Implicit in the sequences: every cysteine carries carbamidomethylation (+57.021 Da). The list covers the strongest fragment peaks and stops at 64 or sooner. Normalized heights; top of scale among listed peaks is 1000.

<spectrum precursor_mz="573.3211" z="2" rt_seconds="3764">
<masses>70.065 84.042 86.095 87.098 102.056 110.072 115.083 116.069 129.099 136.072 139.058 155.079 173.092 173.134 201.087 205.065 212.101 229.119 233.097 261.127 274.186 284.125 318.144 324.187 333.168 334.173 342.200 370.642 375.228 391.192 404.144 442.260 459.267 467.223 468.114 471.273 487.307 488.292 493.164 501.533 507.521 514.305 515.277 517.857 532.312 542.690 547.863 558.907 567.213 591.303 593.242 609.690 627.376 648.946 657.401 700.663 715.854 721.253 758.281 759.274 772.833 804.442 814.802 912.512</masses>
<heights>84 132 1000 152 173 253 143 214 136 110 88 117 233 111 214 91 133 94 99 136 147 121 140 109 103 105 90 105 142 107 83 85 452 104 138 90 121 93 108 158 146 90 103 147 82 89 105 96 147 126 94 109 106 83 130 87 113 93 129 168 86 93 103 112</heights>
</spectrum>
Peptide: IDIM[+15.9949]GINVVR, firm
Modified residues: oxidation on M4
Calculated monoisotopic mass: 1144.6274 Da
Cleavages seen: 5 of 9
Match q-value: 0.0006
Neutral mass: 1144.628 Da
Interpreted peaks: 274.186 -> y2 | 487.307 -> y4 | 657.401 -> y6 | 804.442 -> y7 | 459.267 -> y8^2+ | 229.119 -> b2 | 342.200 -> b3 | 324.187 -> b3-H2O | 86.095 -> immonium L/I | 87.098 -> immonium L/I 13C

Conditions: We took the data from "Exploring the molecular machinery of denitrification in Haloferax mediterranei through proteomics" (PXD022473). The sample derives from Haloferax mediterranei ATCC 33500. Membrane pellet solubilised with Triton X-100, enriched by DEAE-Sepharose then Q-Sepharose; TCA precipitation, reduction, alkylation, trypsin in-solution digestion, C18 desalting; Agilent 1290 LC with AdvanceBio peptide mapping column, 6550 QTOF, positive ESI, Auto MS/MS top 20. Conditions of this sample: strain: R-4 (ATCC 33500); material: membrane fraction (detergent micelles); genotype: wild type; treatment: anaerobic with 50 mM nitrate (denitrifying); time: 6 days anaerobic incubation; medium: 20% salt water with 0.5% yeast extract; extract: Triton X-100 solubilised membrane proteins; method: reversed-phase peptide LC, positive ESI QTOF, Auto MS/MS. Proteins were digested with trypsin. Fragmentation mode: CID.